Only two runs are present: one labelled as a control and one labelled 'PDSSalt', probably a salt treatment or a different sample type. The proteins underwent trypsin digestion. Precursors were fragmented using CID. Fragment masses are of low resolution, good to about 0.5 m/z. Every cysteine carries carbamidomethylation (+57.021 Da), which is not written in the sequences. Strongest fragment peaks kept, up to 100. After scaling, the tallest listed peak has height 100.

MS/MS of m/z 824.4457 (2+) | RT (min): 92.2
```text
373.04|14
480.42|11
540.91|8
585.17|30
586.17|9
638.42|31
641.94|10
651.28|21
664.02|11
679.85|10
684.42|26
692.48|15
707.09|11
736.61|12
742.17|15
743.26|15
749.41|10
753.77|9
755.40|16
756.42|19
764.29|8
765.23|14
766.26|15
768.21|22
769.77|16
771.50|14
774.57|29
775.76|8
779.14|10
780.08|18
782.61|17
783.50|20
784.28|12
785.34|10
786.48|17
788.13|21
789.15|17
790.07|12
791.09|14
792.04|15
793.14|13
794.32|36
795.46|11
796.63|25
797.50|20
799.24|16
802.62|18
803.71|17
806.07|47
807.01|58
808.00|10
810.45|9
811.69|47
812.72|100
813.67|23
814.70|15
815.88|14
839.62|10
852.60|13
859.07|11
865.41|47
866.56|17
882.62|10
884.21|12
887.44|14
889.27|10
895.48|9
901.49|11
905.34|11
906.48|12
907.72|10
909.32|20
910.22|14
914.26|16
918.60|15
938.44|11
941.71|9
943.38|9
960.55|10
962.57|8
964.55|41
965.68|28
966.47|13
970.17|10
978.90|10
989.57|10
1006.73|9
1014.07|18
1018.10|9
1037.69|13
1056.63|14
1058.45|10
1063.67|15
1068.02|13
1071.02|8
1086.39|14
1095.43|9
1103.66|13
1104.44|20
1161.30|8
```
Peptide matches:
1. [-17.0265]-QFNPDVVVDLIHLR, 0.90
PTMs: cyclisation to pyroglutamate on the N-terminus
Chemical formula: C76H118N20O21
Precursor error: -0.7 ppm
Explained intensity: 17%
Backbone bonds with an ion: 5 of 13
Measured neutral mass: 1646.877 Da
Residues the ladder does not order: Q1-N3, P4-D5, V8-D9, L10-R14
Matched peaks:
865.41: y7+
964.55: y8+
638.42: y11++
585.17: b5+
965.68: y8+ isotope
684.42: b6+
651.28: y5+
866.56: y7+ isotope
1063.67: y9+
766.26: y6+ or b7-NH3+
373.04: b3+
586.17: b5+ isotope